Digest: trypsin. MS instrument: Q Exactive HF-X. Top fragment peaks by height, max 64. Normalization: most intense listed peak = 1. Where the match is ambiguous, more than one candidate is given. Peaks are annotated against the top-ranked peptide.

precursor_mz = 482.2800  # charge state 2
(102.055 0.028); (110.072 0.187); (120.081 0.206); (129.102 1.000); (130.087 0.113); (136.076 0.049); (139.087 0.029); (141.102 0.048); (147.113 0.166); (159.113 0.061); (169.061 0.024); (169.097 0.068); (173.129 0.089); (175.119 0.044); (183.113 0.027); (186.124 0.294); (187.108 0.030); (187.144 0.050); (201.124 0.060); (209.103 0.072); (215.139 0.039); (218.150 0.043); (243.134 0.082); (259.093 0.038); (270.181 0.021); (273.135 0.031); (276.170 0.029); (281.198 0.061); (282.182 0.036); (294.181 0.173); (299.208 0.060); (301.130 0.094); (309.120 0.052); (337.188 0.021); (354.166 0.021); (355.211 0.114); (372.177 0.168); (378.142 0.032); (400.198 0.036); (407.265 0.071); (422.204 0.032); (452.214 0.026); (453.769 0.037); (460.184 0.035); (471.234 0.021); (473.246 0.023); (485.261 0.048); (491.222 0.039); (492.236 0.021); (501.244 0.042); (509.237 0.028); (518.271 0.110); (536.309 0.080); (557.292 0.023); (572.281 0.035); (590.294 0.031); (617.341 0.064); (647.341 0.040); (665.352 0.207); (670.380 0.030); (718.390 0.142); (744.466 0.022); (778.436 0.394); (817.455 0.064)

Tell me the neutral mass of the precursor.
The expression (m/z − 1.00728) × 2 evaluates to 962.545 Da.

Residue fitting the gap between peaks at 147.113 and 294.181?
A gap of 147.068 fits phenylalanine (F), residue mass 147.068.

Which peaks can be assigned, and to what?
[(129.10, "y1-H2O"), (778.44, "y6"), (186.12, "b2"), (665.35, "y5"), (120.08, "immonium F"), (294.18, "y2"), (372.18, "internal IEE"), (147.11, "y1"), (130.09, "y1-NH3"), (536.31, "y4"), (407.27, "y3"), (169.10, "b2-NH3"), (281.20, "b3-H2O"), (299.21, "b3"), (485.26, "internal IEEL"), (647.34, "y5-H2O"), (453.77, "y7++"), (282.18, "b3-NH3"), (670.38, "b6"), (276.17, "y2-H2O"), (102.06, "immonium E"), (557.29, "b5"), (354.17, "internal IEE-H2O")]

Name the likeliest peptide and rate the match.
GKIEELFK (prob. 99%)

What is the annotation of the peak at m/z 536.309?
mz=536.309; ion=y4; description=the last 4 residues (ELFK), charge 1+